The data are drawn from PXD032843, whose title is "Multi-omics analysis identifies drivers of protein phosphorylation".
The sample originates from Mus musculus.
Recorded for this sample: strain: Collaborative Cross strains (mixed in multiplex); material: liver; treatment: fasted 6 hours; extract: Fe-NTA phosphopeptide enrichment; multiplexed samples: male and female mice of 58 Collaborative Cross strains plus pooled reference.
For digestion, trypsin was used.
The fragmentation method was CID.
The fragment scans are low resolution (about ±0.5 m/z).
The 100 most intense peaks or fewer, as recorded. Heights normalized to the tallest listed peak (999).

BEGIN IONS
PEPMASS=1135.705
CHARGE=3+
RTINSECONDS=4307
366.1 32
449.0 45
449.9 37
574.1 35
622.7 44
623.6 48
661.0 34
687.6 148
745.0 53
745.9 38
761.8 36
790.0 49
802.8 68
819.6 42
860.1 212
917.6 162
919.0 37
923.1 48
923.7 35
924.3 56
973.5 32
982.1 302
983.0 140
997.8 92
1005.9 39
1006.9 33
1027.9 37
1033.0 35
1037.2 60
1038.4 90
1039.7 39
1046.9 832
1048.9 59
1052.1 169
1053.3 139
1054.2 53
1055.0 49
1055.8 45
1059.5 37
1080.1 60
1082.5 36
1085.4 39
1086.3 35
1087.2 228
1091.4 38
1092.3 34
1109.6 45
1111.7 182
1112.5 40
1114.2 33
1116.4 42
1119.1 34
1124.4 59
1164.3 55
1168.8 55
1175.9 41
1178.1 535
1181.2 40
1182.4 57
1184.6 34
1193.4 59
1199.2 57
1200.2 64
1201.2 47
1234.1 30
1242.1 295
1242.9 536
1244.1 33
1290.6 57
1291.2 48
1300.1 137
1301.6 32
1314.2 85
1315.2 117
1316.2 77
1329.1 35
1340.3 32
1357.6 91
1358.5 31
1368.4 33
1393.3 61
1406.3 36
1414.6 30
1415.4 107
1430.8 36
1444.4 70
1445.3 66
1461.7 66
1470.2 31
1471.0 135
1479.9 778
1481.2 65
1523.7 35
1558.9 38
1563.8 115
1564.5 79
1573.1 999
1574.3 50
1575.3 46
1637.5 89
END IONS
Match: [TMT6plex]-AIHS[Phospho]S[Phospho]DEDEDDDDEEDFEDDDEWED - confident, 99%
Modified residues: a TMT 6/10/11-plex tag on the N-terminus, phosphorylation on S4 and phosphorylation on S5 | Chemical formula: C128[13C]4H180N29[15N]O72P2 | Monoisotopic mass: 3404.0926 Da | Backbone bonds with an ion: 9 of 24 | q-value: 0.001 | From protein: Actin nucleation-promoting factor WASL (Wasl, Q91YD9) | Protein positions: 477-501 | Taxon: Mus musculus | Stretches of unproven order: A1-E9, D16-F17, W23-D25
Explained peaks:
982.1: b14^2
1242.1: b18^2
860.1: b12^2
1052.1: y8
917.6: b13^2
687.6: b9^2
1053.3: y8 13C
997.8: b15-98^2
1314.2: y10
449.0: y3
1414.6: b21^2